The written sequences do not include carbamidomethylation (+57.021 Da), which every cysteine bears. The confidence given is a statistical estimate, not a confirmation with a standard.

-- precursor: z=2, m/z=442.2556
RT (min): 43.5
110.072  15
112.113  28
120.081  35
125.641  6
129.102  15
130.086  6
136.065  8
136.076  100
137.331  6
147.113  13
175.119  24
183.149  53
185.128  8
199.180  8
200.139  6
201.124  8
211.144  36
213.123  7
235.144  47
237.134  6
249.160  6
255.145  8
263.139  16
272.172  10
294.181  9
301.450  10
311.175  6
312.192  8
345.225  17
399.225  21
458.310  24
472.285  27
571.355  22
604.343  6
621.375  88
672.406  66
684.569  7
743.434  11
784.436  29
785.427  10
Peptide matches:
  VYYIGLR [0.99]
Modified residues: none | Molecular formula: C43H66N10O10 | Monoisotopic mass: 882.4963 Da | Precursor mass error: +0.3 ppm | Intensity explained: 42% | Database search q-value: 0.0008 | Organism: Danio rerio | Observed mass: 882.497 Da | Order not fixed by the main ion series: G5-L6
Explained peaks: 136.076: imm. Y, 621.375: y5, 235.144: a2, 784.436: y6, 175.119: y1, 458.310: y4, 345.225: y3, 263.139: b2, 604.343: y5-17

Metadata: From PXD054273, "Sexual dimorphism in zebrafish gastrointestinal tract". Source species: Danio rerio. Sample details: material: gastrointestinal tract. The sample was digested using trypsin. Fragment spectra were generated by HCD and measured on Q Exactive HF.